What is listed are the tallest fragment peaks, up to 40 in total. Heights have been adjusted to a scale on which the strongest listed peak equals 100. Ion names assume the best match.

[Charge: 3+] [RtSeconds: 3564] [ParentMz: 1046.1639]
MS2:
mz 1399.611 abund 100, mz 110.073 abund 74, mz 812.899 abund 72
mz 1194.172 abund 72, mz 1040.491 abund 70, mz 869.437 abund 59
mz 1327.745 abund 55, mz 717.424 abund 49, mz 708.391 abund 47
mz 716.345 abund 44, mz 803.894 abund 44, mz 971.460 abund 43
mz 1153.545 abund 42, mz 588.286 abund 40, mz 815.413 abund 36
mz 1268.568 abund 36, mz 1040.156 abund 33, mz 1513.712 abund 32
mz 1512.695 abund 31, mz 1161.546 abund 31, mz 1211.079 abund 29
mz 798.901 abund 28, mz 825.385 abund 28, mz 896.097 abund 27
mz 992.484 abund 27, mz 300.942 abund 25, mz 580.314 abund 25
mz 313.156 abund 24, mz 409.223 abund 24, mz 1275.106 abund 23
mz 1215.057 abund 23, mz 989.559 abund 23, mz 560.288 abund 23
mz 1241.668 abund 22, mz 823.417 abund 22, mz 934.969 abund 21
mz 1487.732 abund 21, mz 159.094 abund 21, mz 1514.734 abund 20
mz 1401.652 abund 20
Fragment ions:
1399.611: y11
110.073: immonium H
812.899: b14^2
1040.491: p-NH3^3
869.437: b15^2
708.391: y5
716.345: b6
803.894: b14-H2O^2
971.460: y24^3
1153.545: y9
588.286: b5
815.413: b7
1268.568: y10
1040.156: p-H2O^3
1512.695: y12
1161.546: y19^2
1211.079: y20^2
825.385: y13^2
992.484: b17^2
409.223: y3
1275.106: y21^2
1215.057: b21^2
560.288: a5
823.417: y6
934.969: b16^2
1487.732: b13
159.094: immonium W
Rank 1: [Gln->pyro-Glu]-QLPEHQVTNQELSHIMDTNDDWIFSR (confidence 90%)
PTMs: cyclisation to pyroglutamate on the N-terminus
Elemental formula: C136H202N38O46S
Theoretical neutral mass: 3135.4356 Da
Share of listed intensity explained: 72%
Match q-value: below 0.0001
Observed mass: 3135.470 Da
Order not shown by the fragments: Q1-L2, P3-H5, T8-S13, T18-D20, W22-I23, F24-R26

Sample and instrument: Sample details: material: bacterial cells; medium: meat simulation medium; time: exponential growth phase. Protease: trypsin. Note that the data were acquired on Q Exactive HF-X with HCD fragmentation.